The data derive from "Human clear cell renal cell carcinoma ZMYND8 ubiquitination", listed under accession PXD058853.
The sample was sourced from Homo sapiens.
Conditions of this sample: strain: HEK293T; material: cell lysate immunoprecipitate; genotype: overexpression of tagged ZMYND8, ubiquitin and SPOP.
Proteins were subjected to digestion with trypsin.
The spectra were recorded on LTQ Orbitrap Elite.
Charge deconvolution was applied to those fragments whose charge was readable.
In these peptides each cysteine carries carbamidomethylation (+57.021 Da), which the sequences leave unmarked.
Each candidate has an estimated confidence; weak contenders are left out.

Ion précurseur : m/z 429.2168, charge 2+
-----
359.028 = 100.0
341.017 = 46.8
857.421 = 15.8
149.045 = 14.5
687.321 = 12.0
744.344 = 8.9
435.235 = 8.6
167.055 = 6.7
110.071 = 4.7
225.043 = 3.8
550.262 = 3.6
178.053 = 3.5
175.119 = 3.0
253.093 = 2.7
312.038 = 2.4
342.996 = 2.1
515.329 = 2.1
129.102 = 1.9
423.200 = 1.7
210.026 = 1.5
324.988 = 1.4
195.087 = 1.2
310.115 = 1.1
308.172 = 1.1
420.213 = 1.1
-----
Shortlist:
1. LGHDPYR (firm)
PTMs: none; Calculated mass: 856.4192 Da; Precursor mass error: -0.1 ppm; Intensity explained: 18%; Cleavages seen: 5 of 6; Source protein: Protein SON (SON, P18583); Species: Homo sapiens; Neutral mass: 856.419 Da; Residues the ladder does not order: P5-Y6
Assigned peaks: 175.119 [y1 +R], 435.235 [y3 +PY], 550.262 [y4 +D], 687.321 [y5 +H], 744.344 [y6 +G], 308.172 [b3 +LGH], 423.200 [b4 +D], 420.213 [prec-H2O++], 110.071 [H immonium]